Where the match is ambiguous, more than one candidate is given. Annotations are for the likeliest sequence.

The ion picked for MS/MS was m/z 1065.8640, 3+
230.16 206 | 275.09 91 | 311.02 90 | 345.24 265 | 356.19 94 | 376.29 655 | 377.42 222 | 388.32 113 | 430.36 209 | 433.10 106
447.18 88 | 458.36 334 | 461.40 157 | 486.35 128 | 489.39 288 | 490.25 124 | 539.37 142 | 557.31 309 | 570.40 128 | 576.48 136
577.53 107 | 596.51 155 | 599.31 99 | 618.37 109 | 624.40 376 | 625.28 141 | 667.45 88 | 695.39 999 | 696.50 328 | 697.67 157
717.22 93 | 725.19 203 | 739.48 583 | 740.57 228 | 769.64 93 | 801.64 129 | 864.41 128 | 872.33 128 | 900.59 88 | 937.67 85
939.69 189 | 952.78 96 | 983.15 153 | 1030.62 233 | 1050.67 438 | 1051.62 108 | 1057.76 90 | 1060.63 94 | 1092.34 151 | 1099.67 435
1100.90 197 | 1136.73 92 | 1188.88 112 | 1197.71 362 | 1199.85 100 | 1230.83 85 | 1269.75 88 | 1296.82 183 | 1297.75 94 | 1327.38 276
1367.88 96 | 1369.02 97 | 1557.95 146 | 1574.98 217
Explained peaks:
376.29: y1 +K(tmt)
489.39: y2 +L
576.48: y3 +S
739.48: y4 +Y
939.69: y6 +SI
1099.67: y7 +C(cam)
461.40: b2 +(tmt)-C(cam)A
624.40: b3 +Y
695.39: b4 +A
1050.67: b8
1197.71: b9 +F
1296.82: b10 +V
1367.88: b11 +A
596.51: a3
667.45: a4
377.42: y1 M+1
490.25: y2 M+1
625.28: b3 M+1
696.50: b4 M+1
740.57: y4 M+1
1051.62: b8 M+1
1297.75: b10 M+1
Peptide call: (tmt)-C(cam)AYAPSGNFVAC(cam)GGLDNIC(cam)SIYSLK(tmt) [99%]
Modified residues: a TMT 6/10/11-plex tag on the N-terminus, carbamidomethylation on C1, carbamidomethylation on C12, carbamidomethylation on C19 and a TMT 6/10/11-plex tag on K25
Formula: C134[13C]8H221N33[15N]2O42S3
Matched intensity: 52%
Cleavages seen: 13 of 24
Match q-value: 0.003
Protein match: Guanine nucleotide-binding protein G(I)/G(S)/G(T) subunit beta-2 (GNB2, P62879)
Organism: Homo sapiens
Precursor neutral mass: 3194.570 Da
Termini: one end was not made by the enzyme
Residues whose order the peaks leave open: C1-A2, P5-N8, C12-I18, S20-I21

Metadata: This sample is of Homo sapiens origin. Protease for the digest: trypsin. The spectra come from Orbitrap Fusion, and fragmentation was by HCD. Fragment m/z values are accurate only to about 0.5.